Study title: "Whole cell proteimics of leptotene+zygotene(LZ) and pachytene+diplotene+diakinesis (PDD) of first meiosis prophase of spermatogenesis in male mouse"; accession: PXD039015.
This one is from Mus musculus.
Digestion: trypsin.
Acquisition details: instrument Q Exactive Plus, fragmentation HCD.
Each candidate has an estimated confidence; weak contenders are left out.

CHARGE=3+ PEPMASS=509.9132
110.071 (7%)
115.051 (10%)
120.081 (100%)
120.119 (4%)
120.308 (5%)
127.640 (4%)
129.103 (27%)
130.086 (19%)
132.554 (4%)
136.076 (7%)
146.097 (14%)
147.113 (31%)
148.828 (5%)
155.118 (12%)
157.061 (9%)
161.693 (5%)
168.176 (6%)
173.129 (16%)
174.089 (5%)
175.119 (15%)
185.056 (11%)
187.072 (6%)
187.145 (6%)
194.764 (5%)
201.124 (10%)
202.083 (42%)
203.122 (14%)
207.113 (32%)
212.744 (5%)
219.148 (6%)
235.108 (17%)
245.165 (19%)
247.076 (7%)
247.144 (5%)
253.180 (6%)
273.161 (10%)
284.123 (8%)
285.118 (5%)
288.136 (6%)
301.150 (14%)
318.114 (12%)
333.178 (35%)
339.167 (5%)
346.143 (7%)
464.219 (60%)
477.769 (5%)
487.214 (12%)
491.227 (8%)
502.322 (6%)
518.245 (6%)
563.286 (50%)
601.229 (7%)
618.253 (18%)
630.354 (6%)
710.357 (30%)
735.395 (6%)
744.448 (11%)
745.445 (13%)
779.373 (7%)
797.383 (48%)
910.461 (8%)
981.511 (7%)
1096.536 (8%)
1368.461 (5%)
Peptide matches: {"SNVMDALSFVMGEK": "99%"}
Formula: C65H106N16O22S2
Monoisotopic mass: 1526.7109 Da
Error: +4.5 ppm
Explained intensity: 73%
Backbone bonds with an ion: 11 of 13
Taxon: Mus musculus
Assignments: immonium F = 120.08, y1-H2O = 129.10, y1-NH3 = 130.09, y1 = 147.11, int. LS-CO = 173.13, a2 = 174.09, b2-NH3 = 185.06, int. DA = 187.07, int. LS = 201.12, b2 = 202.08, int. SF-CO = 207.11, int. FV-CO = 219.15, int. SF = 235.11, int. MD = 247.08, int. FV = 247.14, a3 = 273.16, b3-NH3 = 284.12, int. VMG = 288.14, b3 = 301.15, int. MDA = 318.11, y3 = 333.18, int. VMD = 346.14, y4 = 464.22, y5 = 563.29, b6-NH3 = 601.23, b6 = 618.25, y6 = 710.36, y7-H2O = 779.37, y7 = 797.38, y8 = 910.46, y9 = 981.51, y10 = 1096.54